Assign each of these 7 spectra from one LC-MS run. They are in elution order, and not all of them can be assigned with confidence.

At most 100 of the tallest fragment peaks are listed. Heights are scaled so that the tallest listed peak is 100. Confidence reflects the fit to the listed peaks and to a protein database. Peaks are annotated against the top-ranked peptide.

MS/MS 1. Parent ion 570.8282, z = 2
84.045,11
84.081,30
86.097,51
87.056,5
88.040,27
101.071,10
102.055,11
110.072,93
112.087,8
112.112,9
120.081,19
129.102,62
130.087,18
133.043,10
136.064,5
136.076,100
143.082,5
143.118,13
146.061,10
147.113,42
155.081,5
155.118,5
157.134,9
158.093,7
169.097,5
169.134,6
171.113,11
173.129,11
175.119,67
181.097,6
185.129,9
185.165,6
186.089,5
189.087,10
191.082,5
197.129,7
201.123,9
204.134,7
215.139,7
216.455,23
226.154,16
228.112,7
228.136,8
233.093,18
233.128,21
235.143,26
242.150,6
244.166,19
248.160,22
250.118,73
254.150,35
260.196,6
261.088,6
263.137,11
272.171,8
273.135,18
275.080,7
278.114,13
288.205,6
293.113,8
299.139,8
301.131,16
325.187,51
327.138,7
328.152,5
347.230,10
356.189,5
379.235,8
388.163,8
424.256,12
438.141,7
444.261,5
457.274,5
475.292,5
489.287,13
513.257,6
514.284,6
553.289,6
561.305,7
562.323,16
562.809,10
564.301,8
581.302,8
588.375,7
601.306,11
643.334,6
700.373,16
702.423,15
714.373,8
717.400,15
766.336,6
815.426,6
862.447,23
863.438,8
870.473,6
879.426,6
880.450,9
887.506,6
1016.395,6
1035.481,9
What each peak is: y(1) at 175.119; imm(L/I) at 86.097; b(3) at 325.187; b(2) at 254.150; a(2) at 226.154; y(6)-NH3 at 700.373; y(6) at 717.400; y(4) at 489.287; b(4) at 424.256; y(5)-NH3 at 601.306; imm(E) at 102.055; imm(E-H2O) at 84.045; a(1) at 112.112; imm(R-NH3) at 112.087; y(1)-NH3 at 158.093; y(8)-NH3 at 870.473; y(8) at 887.506; imm(N) at 87.056; y(8)²⁺ at 444.261
Best match: [Delta:H(2)C(2)]-INAVVETGRR
Reliability: 85%
Other possibilities: something else (15%)
PTMs: an acetaldehyde adduct on the N-terminus
Monoisotopic mass: 1139.6411 Da

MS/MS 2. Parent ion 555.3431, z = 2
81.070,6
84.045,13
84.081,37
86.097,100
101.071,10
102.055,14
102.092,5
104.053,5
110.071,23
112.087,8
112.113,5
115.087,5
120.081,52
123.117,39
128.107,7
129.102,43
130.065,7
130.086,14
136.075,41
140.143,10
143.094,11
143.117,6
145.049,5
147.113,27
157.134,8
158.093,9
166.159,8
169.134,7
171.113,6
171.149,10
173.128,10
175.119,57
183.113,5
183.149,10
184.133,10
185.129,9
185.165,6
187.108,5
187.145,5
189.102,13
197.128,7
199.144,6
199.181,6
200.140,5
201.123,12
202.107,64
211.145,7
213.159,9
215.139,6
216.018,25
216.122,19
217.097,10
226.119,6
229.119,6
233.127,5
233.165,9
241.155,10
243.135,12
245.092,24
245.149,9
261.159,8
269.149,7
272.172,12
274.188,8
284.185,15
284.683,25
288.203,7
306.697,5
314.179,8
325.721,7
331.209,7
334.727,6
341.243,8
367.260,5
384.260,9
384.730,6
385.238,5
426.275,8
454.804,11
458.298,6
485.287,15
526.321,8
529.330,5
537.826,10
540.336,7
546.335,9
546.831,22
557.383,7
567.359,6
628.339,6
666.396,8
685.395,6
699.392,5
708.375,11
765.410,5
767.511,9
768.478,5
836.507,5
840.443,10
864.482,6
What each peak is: imm(L/I) at 86.097; y(1) at 175.119; precursor-NH3²⁺ at 546.831; y(7) at 767.511; y(1)-NH3 at 158.093; precursor-H2O²⁺ at 546.335; y(7)²⁺ at 384.260; y(3)-NH3 at 314.179; y(2) at 274.188; imm(R-NH3) at 112.087; b(6) at 666.396; y(3) at 331.209; y(5) at 557.383; b(8) at 836.507
Best match: [Acetyl]-RGSPLLIGVR
Reliability: 50%
Other possibilities: something else (50%)

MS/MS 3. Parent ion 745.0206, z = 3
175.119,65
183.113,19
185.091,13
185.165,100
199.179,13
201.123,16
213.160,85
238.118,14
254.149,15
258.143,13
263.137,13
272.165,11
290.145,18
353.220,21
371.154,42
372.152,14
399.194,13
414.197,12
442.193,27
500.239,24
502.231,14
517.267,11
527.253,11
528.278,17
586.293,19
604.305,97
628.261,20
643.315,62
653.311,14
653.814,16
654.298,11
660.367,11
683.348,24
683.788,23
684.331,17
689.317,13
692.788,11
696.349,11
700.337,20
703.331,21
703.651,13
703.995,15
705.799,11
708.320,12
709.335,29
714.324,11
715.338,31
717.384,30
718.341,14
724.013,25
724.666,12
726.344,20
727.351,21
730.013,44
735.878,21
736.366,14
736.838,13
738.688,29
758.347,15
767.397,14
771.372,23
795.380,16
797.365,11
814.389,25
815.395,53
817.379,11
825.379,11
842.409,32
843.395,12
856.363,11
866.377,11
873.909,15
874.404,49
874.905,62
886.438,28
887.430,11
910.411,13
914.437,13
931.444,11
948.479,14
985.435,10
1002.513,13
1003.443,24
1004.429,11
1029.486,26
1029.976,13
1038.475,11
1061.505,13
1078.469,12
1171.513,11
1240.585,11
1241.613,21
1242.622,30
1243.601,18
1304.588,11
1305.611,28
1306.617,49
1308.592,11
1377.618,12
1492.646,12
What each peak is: y(5) at 604.305; y(1) at 175.119; b(7) at 643.315; b(9) at 815.395; y(6) at 717.384; b(10) at 886.438; y(8) at 1003.443; y(4)-NH3 at 500.239; b(8)-NH3 at 727.351; b(8)-H2O at 726.344; y(5)-H2O at 586.293; y(2) at 290.145; y(8)²⁺ at 502.231; b(21)²⁺ at 1029.976; y(14)-NH3²⁺ at 736.838; b(9)-H2O²⁺ at 399.194; y(4) at 517.267; y(18)²⁺ at 931.444; y(10)-H2O at 1171.513; y(7) at 856.363; y(8)-H2O at 985.435
Best match: RGTGGVDTAATGSVFDISNLDR with an aluminium ion in place of three protons (+23.958 Da) (unlocalised)
Reliability: 90%

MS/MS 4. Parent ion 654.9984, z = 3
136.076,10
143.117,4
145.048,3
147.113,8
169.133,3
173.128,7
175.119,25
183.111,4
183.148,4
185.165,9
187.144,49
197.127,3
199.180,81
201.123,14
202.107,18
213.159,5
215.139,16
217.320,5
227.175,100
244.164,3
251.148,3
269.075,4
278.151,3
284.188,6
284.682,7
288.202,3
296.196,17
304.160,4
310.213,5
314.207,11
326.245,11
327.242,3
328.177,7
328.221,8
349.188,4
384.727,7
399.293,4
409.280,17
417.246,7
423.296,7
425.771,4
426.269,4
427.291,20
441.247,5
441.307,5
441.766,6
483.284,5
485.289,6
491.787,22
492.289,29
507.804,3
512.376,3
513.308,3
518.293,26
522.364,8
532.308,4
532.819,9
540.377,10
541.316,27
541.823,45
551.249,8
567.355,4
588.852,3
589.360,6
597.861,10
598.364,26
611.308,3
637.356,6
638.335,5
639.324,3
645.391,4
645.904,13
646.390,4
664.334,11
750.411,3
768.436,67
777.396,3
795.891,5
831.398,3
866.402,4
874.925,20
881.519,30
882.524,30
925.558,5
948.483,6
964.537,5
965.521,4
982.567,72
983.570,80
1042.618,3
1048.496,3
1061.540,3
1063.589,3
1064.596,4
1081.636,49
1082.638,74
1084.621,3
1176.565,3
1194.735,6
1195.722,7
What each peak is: a(2) at 187.144; y(17)²⁺ at 874.925; b(2) at 215.139; y(6) at 664.334; y(5) at 551.249; y(1) at 147.113; y(9) at 948.483; y(15)²⁺ at 795.891; y(3) at 349.188; y(17)-NH3²⁺ at 866.402; y(2) at 278.151; y(16)²⁺ at 831.398; b(2)-H2O at 197.127
Best match: TISANGDKDIGNIISDAMK
Reliability: 70%
Other possibilities: something else (30%)

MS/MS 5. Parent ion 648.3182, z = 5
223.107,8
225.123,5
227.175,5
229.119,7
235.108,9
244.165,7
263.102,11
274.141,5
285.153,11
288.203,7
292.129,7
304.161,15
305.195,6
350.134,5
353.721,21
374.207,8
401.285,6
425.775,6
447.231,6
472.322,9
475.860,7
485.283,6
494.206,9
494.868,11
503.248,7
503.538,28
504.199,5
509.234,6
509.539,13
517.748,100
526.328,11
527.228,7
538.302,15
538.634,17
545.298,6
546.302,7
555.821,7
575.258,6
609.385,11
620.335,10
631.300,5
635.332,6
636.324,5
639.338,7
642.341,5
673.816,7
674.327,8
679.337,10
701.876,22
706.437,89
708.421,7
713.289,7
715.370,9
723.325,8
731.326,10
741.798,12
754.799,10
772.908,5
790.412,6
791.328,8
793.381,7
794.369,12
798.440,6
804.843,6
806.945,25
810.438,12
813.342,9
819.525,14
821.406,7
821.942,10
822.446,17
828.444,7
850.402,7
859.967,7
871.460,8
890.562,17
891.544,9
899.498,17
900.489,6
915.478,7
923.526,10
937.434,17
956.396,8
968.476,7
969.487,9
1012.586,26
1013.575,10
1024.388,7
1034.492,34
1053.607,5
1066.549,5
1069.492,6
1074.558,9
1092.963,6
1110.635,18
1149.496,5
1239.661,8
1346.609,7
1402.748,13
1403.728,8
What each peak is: y(6) at 706.437; y(14)²⁺ at 806.945; y(12)²⁺ at 701.876; y(6)²⁺ at 353.721; y(10) at 1110.635; y(8) at 890.562; y(14)³⁺ iso1 at 538.634; y(14)³⁺ at 538.302; y(7) at 819.525; y(12) at 1402.748; y(5) at 609.385; b(15)-H2O²⁺ at 754.799; y(11)²⁺ at 620.335; b(16)²⁺ at 813.342; y(4) at 472.322; y(11) at 1239.661; internal PIY at 374.207; internal GYA at 292.129; y(10)²⁺ at 555.821; internal PIYE at 503.248; y(2) at 288.203; b(14)²⁺ at 713.289; y(14)-NH3²⁺ at 798.440; y(3) at 401.285; b(21)²⁺ at 1092.963; y(5)²⁺ at 305.195; internal YEG at 350.134; y(9) at 1053.607
Best match: TTGIVM[Oxidation]DSGDGVTHTVPIYEGYALPHAILR plus a potassium ion in place of a proton (+37.956 Da), site not determined
Reliability: 30%
Other possibilities: TTGIVMDSGDGVTH[Oxidation]TVPIYEGYALPHAILR and a potassium ion in place of a proton (+37.956 Da), position not fixed by the fragments (5%); something else (65%)
The fragments leave the site open.

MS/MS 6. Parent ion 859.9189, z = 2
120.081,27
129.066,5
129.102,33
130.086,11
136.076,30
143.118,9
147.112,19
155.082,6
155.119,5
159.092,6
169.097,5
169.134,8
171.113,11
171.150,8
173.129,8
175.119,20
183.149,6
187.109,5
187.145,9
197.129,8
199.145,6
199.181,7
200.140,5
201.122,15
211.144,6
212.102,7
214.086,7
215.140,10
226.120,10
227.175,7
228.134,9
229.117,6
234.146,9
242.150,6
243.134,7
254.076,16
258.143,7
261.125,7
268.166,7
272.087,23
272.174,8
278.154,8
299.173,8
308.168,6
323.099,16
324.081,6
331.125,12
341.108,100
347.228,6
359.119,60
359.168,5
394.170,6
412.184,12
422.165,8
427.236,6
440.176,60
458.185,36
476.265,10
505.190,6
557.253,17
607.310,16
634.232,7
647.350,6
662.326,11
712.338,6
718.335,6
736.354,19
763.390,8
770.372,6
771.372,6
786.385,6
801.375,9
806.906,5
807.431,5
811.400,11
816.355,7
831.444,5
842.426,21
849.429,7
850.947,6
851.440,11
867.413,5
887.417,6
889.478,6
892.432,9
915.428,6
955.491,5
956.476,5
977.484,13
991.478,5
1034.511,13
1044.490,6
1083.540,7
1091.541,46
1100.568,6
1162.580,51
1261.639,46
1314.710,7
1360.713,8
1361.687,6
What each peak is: b(3)-H2O at 341.108; b(3) at 359.119; b(4)-H2O at 440.176; y(12) at 1162.580; y(13) at 1261.639; y(11) at 1091.541; b(4) at 458.185; y(1)-H2O at 129.102; b(2) at 272.087; y(1) at 147.112; y(6) at 736.354; b(5) at 557.253; y(5) at 607.310; b(2)-H2O at 254.076; internal LS at 201.122; y(9) at 977.484; y(10) at 1034.511; a(3) at 331.125; y(1)-NH3 at 130.086; internal VA at 171.113; internal IE-CO at 215.140; y(4) at 476.265; internal VA-CO at 143.118; internal VAG at 228.134; y(2) at 234.146; internal GGAI at 299.173; y(14) at 1360.713; internal LS-CO at 173.129; internal VV-CO at 171.150; y(7) at 849.429; internal IE at 243.134; internal GAI at 242.150; y(3) at 347.228; internal VV at 199.145; y(6)-H2O at 718.335; internal SV at 187.109; internal SV-H2O at 169.097; a(1) at 129.066
Best match: [Acetyl]-NDSVVAGGGAIEMELSK
Reliability: 90%
PTMs: acetylation on the N-terminus
Monoisotopic mass: 1717.8193 Da

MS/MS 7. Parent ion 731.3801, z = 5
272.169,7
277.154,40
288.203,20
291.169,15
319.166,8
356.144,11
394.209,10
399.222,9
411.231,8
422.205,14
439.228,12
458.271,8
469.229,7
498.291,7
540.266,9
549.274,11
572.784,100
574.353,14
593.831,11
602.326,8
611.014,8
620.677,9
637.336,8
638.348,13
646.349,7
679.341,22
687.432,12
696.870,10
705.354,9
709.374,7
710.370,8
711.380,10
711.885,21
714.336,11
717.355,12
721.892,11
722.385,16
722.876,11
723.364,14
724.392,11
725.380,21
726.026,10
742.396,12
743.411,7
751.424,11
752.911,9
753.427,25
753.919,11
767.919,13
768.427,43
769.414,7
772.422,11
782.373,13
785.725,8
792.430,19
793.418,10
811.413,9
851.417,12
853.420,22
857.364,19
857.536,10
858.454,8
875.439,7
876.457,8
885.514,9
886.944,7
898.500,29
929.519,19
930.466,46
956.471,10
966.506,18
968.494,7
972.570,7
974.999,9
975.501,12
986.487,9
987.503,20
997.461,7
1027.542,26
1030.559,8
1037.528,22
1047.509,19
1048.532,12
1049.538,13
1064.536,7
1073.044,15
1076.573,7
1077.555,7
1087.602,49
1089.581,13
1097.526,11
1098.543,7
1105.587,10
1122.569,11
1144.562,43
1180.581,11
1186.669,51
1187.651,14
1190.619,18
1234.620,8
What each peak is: y(18)²⁺ at 930.466; y(20)²⁺ at 1037.528; y(6) at 679.341; b(7)-NH3 at 725.380; y(7) at 792.430; y(21)²⁺ at 1073.044; b(7) at 742.396; y(16)²⁺ at 851.417; b(10) at 1097.526; y(22)²⁺ at 1122.569; b(7)-H2O at 724.392; b(10)²⁺ at 549.274; b(13)²⁺ at 705.354; b(10)-H2O²⁺ at 540.266; b(8)-H2O²⁺ at 411.231; b(9) at 968.494; y(17)²⁺ at 886.944; y(10) at 1076.573; y(21)-NH3²⁺ at 1064.536
Best match: QSKPVTTPEEIAQVATISAN[Ammonia-loss]GDKDIGNIISDAMKK
Reliability: 35%
Other possibilities: something else (65%)

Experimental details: The sample material stems from Mus musculus. Conditions of this sample: strain: C57BL/6; material: jejunum enterocytes. The protein sample was treated with trypsin for digestion. The method of fragmentation was HCD.